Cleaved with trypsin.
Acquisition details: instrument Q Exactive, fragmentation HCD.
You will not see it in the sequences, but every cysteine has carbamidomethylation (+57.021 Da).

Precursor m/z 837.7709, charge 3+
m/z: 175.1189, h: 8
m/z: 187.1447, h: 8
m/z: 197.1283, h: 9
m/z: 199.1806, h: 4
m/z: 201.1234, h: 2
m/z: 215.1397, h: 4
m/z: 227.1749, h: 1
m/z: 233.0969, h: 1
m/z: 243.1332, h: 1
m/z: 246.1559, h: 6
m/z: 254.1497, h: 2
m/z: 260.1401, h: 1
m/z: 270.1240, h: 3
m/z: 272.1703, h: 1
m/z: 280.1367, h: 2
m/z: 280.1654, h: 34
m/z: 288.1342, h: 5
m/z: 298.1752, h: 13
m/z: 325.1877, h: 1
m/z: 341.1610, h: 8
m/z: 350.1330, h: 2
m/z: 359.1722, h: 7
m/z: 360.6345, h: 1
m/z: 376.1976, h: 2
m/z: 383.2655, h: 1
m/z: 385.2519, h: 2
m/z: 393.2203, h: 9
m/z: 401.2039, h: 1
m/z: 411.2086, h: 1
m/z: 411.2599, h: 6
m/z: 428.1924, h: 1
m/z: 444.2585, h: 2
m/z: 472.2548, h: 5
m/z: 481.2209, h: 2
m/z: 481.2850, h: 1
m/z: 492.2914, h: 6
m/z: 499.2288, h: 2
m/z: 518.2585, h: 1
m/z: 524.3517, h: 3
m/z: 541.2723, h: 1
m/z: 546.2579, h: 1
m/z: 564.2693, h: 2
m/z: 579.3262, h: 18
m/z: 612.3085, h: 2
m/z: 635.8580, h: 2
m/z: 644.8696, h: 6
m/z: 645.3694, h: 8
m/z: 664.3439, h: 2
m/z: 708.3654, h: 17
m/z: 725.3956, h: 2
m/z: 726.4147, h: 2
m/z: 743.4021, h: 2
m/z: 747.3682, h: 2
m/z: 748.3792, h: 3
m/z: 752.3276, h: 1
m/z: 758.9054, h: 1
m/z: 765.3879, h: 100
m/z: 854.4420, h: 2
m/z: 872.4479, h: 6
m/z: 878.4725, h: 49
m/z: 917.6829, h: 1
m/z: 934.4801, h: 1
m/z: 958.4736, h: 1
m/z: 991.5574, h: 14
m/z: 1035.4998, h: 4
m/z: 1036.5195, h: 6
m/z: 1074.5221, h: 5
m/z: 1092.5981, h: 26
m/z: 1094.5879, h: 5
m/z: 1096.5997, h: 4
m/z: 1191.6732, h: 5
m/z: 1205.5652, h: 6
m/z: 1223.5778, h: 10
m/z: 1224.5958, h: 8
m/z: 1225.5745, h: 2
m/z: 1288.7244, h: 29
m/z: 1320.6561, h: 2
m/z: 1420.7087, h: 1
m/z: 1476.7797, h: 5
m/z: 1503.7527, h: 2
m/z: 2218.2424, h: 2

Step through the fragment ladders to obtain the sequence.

In neutral form, the 3+ precursor at m/z 837.7709 has a mass of 2510.291 Da.

y-ion series, C-terminus onward, starting at 19.018 (water plus a proton):
y1 175.1189: +156.1011 = R
y2 246.1559: +71.0370 = A
y3 393.2203: +147.0644 = F
y4 492.2914: +99.0711 = V
y5 579.3262: +87.0348 = S
y6 708.3654: +129.0392 = E
y7 765.3879: +57.0225 = G
y8 878.4725: +113.0846 = L/I
y9 991.5574: +113.0849 = L/I
y10 1092.5981: +101.0407 = T
y11 1191.6732: +99.0751 = V
y12 1288.7244: +97.0512 = P
y14 1476.7797: +188.0553 = perhaps G + M (order unknown)
Gap from the last y ion to MH+: 1034.52 = a gap, not read here

The b series goes from the N-terminus, and its starting value is a proton (1.007):
b2 288.1342: +287.1269 = perhaps M + R, or T + W (order unknown)
b3 359.1722: +71.0380 = A
b4 472.2548: +113.0826 = L/I
b? 743.4021: +271.1473 = perhaps D + R (order unknown)
b? 872.4479: +129.0458 = E
b? 1223.5778: +351.1299 = a gap, not read here

From b 872.4479, y 1476.7797 and the neutral mass: 163.08 = Y

Result: (287.1269 Da)AL(271.1473 Da)EY(188.0553 Da)PVTLLGESVFAR, incomplete where a mass is shown. L = Leu or Ile.

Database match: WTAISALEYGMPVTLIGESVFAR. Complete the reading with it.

WT weighs 287.127, for the gap of 287.1269.
SAL weighs 271.153, for the gap of 271.1473.
GM weighs 188.062, for the gap of 188.0553.
The peptide's calculated mass is 2510.288 Da.

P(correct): 99%
Fragment assignments:
ion	m/z
y1	175.1189
internal TL-CO	187.1447
internal PV	197.1283
internal LI-CO	199.1806
internal IS	201.1234
internal TL	215.1397
internal LI	227.1749
internal LE	243.1332
y2	246.1559
a2	260.1401
b2-H2O	270.1240
internal PVT-H2O	280.1654
b2	288.1342
internal PVT	298.1752
b3-H2O	341.1610
internal EYG	350.1330
b3	359.1722
y3-NH3	376.1976
y3	393.2203
internal SALE	401.2039
internal PVTL	411.2599
a4	444.2585
b4	472.2548
y4	492.2914
b5-H2O	541.2723
y5	579.3262
b6-H2O	612.3085
y12-H2O^2	635.8580
y12^2	644.8696
y12^2 M+1	645.3694
y6	708.3654
b7-H2O	725.3956
b7	743.4021
y7-H2O	747.3682
y7	765.3879
b8-H2O	854.4420
b8	872.4479
y8	878.4725
y9	991.5574
b10-H2O	1074.5221
y10	1092.5981
y11	1191.6732
b11-H2O	1205.5652
b11	1223.5778
y12	1288.7244
y14	1476.7797